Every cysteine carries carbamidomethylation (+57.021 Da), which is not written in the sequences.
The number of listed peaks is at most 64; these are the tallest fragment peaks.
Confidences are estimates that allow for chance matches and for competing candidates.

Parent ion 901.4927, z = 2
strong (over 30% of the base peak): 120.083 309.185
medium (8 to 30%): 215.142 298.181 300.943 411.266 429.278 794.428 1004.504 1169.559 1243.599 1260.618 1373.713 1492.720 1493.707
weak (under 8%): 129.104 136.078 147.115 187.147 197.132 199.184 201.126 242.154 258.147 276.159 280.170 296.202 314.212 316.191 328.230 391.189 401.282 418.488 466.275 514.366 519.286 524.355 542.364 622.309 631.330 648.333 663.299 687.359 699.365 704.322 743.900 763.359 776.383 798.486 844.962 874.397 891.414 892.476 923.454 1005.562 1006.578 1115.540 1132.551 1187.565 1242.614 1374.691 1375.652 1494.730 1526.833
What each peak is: y1-H2O 129.104; y1 147.115; a2 187.147; b2-H2O 197.132; b2 215.142; int(IQ) 242.154; y2-H2O 258.147; y2 276.159; b3-H2O 298.181; b3 316.191; int(TLI) 328.230; y3 391.189; a4 401.282; b4-H2O 411.266; b4 429.278; a5 514.366; y4 519.286; b5-H2O 524.355; b5 542.364; y10-NH3++ 622.309; y5 648.333; y11++ 687.359; y12++ 743.900; y6 763.359; y13++ 794.428; b7 798.486; y7-NH3 874.397; y7 891.414; y8 1004.504; y9-NH3 1115.540; y10-H2O 1242.614; y10-NH3 1243.599; y10 1260.618; y11 1373.713; b13 1526.833
Interpretation: LTTLIQQLQDEKDEK - 99%
Formula: C77H132N20O29
Calculated monoisotopic mass: 1800.9469 Da
Mass error: +13.3 ppm
Intensity explained: 44%
Bond coverage: 12 of 14
Protein: UPF0122 protein CKN69_10765 (CKN69_10765, A0A2R8A0L6)

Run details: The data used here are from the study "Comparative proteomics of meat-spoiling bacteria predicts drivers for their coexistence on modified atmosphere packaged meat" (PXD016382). The sample: material: bacterial cells; medium: meat simulation medium; time: exponential growth phase. Cleavage enzyme: trypsin. Tandem mass spectra were obtained on Q Exactive HF-X by means of HCD fragmentation.